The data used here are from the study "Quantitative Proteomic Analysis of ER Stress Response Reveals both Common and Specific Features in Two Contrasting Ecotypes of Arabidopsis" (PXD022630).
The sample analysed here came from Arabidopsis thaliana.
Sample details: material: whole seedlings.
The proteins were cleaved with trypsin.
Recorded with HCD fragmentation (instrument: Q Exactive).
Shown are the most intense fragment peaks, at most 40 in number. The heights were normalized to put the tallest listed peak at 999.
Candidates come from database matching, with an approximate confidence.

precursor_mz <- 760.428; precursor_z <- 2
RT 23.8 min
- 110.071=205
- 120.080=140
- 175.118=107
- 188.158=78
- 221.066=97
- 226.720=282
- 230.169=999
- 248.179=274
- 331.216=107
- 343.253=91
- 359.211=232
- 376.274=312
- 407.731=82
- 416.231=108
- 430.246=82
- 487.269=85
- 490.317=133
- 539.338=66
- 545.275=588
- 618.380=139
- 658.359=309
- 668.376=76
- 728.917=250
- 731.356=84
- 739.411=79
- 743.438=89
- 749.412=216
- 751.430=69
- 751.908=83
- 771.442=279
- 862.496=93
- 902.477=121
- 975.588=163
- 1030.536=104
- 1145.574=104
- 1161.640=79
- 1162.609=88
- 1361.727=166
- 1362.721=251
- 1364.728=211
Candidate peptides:
1. (tmt)-EADLLMQNK(tmt) (firm, 99%)
Modified residues: a TMT 6/10/11-plex tag on the N-terminus and a TMT 6/10/11-plex tag on K9 | Monoisotopic mass: 1518.8482 Da | Intensity explained: 59% | Backbone bonds with an ion: 8 of 8 | Order not shown by the fragments: none
Explained peaks: {"376.27": "y1", "490.32": "y2", "618.38": "y3", "749.41": "y4", "862.50": "y5", "975.59": "y6", "1161.64": "y8", "359.21": "b1", "430.25": "b2", "545.28": "b3", "658.36": "b4", "771.44": "b5", "902.48": "b6", "1030.54": "b7", "331.22": "a1", "743.44": "a5", "751.43": "prec-H2O 2+", "751.91": "prec-NH3 2+", "230.17": "cleaved tag"}